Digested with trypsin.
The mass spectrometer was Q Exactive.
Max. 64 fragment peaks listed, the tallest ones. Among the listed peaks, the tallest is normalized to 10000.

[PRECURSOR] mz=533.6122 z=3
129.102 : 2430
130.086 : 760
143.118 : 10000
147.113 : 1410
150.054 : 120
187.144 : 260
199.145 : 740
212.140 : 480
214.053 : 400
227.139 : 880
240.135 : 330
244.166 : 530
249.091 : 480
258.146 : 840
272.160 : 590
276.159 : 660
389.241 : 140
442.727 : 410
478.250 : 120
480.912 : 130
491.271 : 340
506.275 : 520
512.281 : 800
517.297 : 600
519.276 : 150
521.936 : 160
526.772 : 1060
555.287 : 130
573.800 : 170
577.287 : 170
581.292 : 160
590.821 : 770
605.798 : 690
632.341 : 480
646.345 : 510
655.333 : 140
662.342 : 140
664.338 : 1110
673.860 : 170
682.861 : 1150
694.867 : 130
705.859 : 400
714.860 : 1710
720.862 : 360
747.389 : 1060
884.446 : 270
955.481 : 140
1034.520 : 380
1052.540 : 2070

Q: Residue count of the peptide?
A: Length: 14 residues.

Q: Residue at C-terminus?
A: K, that is, lysine.

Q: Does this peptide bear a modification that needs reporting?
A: Yes, specifically carbamidomethylation on the N-terminus and oxidation on M3.

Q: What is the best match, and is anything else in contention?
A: (cam)-LTM(ox)KPAHTEGAIEK, 0.85

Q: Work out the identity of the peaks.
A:
| m/z | ion |
|---|---|
| 129.102 | y1-H2O |
| 130.086 | y1-NH3 |
| 143.118 | a1 |
| 147.113 | y1 |
| 244.166 | a2 |
| 249.091 | int. TM(ox) |
| 258.146 | y2-H2O |
| 272.160 | b2 |
| 276.159 | y2 |
| 389.241 | y3 |
| 442.727 | y8^2+ |
| 478.250 | y9^2+ |
| 512.281 | p-CH4SO^3+ |
| 517.297 | y5 |
| 526.772 | y10^2+ |
| 590.821 | y11^2+ |
| 605.798 | b11^2+ |
| 632.341 | y12-CH4SO^2+ |
| 646.345 | y6 |
| 655.333 | y12-H2O^2+ |
| 662.342 | b12^2+ |
| 664.338 | y12^2+ |
| 682.861 | y13-CH4SO^2+ |
| 705.859 | y13-H2O^2+ |
| 714.860 | y13^2+ |
| 747.389 | y7 |
| 884.446 | y8 |
| 955.481 | y9 |
| 1034.520 | y10-H2O |
| 1052.540 | y10 |

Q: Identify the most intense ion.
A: What appears at m/z 143.118 is a1, namely the first residue (L), charge 1+, minus CO.